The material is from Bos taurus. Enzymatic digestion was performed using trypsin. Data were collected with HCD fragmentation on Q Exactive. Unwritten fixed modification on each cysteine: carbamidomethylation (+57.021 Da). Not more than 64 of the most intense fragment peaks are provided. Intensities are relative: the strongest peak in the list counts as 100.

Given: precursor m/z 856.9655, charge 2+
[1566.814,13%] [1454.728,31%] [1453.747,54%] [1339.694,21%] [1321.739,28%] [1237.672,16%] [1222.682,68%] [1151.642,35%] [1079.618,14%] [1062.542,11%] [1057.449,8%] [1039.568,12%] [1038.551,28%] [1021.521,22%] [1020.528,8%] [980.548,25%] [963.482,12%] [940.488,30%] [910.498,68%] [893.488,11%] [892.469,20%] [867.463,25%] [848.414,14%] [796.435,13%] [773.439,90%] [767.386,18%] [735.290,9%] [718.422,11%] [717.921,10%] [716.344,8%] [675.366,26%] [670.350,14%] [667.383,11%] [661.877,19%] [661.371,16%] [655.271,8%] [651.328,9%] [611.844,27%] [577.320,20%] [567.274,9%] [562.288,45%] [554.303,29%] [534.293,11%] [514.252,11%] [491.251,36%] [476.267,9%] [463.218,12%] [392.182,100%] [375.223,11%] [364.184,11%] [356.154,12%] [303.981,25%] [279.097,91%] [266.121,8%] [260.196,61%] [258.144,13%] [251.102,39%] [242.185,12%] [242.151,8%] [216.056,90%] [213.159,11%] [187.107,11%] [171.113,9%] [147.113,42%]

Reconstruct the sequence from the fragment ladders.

The neutral mass calculated from the precursor m/z 856.9655 and charge 2+ is 1711.916 Da.

Reading the y ions from the C-terminus, with water plus a proton (19.018) as the start:
y1 147.113: +128.095 = K
y2 260.196: +113.083 = L/I
y3 375.223: +115.027 = D
y4 476.267: +101.044 = T
y5 577.320: +101.053 = T
y7 773.439: +196.119 = a gap (could be P + V, in either order)
y8 910.498: +137.059 = H
y9 1038.551: +128.053 = Q
y10 1151.642: +113.091 = L/I
y11 1222.682: +71.040 = A
y12 1321.739: +99.057 = V
Last y -> MH+ (whole peptide): 391.18 = an open gap

With a proton (1.007) as the starting point, the b ladder from the N-terminus reads:
b2 279.097: +278.090 = a gap (could be D + Y, or F + M, or M + M(+15.99), in either order)
b3 392.182: +113.085 = L/I
b4 491.251: +99.069 = V
b5 562.288: +71.037 = A
b6 675.366: +113.078 = L/I
b8 940.488: +265.122 = a gap (could be H + Q, in either order)
b? 1237.672: +297.184 = an open gap
b? 1453.747: +216.075 = a gap (could be D + T, or E + S, in either order)
b? 1566.814: +113.067 = L/I
Difference between MH+ less water and the last b ion: 128.10 = K

From these steps alone: (278.090 Da)LVALQH(196.119 Da)TTDLK. Each L may be isoleucine.

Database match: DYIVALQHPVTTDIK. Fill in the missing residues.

The gap of 278.090 is DY, calculated 278.090.
The gap of 196.119 is PV, calculated 196.121.
Calculated mass 1711.914 Da; observed 1711.916 Da.

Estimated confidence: 0.99
Fragment matches: [(147.113, "y(1)"), (260.196, "y(2)"), (375.223, "y(3)"), (476.267, "y(4)"), (577.320, "y(5)"), (773.439, "y(7)"), (910.498, "y(8)"), (1038.551, "y(9)"), (1151.642, "y(10)"), (1222.682, "y(11)"), (611.844, "y(11)^2"), (1321.739, "y(12)"), (661.371, "y(12)^2"), (717.921, "y(13)^2"), (279.097, "b(2)"), (392.182, "b(3)"), (491.251, "b(4)"), (562.288, "b(5)"), (675.366, "b(6)"), (940.488, "b(8)"), (1237.672, "b(11)"), (1453.747, "b(13)"), (1566.814, "b(14)"), (242.185, "y(2)-H2O"), (893.488, "y(8)-NH3"), (1021.521, "y(9)-NH3"), (1020.528, "b(9)-NH3"), (251.102, "a(2)"), (364.184, "a(3)"), (534.293, "a(5)"), (171.113, "VA internal"), (213.159, "IV internal"), (242.151, "LQ internal"), (514.252, "PVTTD internal"), (661.877, "y(12)^2 M+1"), (718.422, "y(13)^2 M+1")]